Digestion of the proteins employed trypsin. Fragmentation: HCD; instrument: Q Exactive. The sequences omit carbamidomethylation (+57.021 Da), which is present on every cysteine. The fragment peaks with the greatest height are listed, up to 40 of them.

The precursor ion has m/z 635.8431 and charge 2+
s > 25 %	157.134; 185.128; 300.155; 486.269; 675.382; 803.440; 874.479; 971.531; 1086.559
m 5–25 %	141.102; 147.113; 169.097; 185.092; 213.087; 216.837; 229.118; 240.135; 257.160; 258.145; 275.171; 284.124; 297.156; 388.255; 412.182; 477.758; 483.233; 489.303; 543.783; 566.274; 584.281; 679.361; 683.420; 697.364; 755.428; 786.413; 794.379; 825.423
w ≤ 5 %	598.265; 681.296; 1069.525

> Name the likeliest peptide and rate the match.
ALDPAQWTIQK
P(correct): 99%

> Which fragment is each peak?
147.113,y1
275.171,y2
388.255,y3
489.303,y4
675.382,y5
803.440,y6
874.479,y7
971.531,y8
486.269,y8(2+)
1086.559,y9
543.783,y9(2+)
185.128,b2
300.155,b3
257.160,y2-H2O
258.145,y2-NH3
786.413,y6-NH3
477.758,y8-NH3(2+)
1069.525,y9-NH3
157.134,a2
141.102,internal-PA-CO
169.097,internal-PA
185.092,internal-DP-CO
213.087,internal-DP
229.118,internal-LD
284.124,internal-DPA
297.156,internal-PAQ
412.182,internal-DPAQ
483.233,internal-PAQW
584.281,internal-PAQWT
697.364,internal-PAQWTI

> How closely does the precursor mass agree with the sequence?
Compared with the calculated m/z (635.8431), the error amounts to -0.1 ppm.

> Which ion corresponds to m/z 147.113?
Peak m/z 147.113 -> y1: the last residue (K), charge 1+.

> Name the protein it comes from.
Amine oxidase [copper-containing] 3 (AOC3, Q9TTK6), residues 253 to 263; number of other genes with the same peptide: 2.

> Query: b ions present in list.
b2 and b3.